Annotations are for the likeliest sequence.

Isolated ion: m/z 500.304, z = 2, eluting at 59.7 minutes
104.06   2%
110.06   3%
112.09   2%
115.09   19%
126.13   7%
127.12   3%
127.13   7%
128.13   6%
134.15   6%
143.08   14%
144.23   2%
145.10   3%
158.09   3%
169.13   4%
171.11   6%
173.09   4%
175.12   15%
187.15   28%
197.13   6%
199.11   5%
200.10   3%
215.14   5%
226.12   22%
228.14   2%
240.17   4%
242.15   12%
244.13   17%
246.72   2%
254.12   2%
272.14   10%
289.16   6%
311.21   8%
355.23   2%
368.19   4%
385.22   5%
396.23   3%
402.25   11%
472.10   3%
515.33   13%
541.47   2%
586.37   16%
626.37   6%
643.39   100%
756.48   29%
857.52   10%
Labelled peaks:
y1 +R 175.12
y2 +N 289.16
y3 +L 402.25
y4 +I 515.33
y5 +A 586.37
y6 +G 643.39
y7 +L 756.48
y8 +T 857.52
b2 +AA 143.08
b3 +T 244.13
y1-NH3 158.09
y2-NH3 272.14
y3-NH3 385.22
y6-NH3 626.37
b3-H2O 226.12
b5-H2O 396.23
a2 115.09
internal AT-CO 145.10
internal LG 171.11
internal AT 173.09
internal TL-CO 187.15
internal TL-H2O 197.13
internal TL 215.14
internal LN 228.14
internal LGA 242.15
internal LGAI 355.23
immonium R-NH3 112.09
Matches:
* AATLGAILNR [almost certain]
Chemical formula: C43H78N14O13 | Calculated mass: 998.5873 Da | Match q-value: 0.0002 | Termini: one end was not made by the enzyme | Order not shown by the fragments: none

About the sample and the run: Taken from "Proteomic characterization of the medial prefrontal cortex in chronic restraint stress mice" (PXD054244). Sample species: Mus musculus. Conditions of this sample: material: medial prefrontal cortex. Protease: trypsin. Recorded on Orbitrap Fusion Lumos.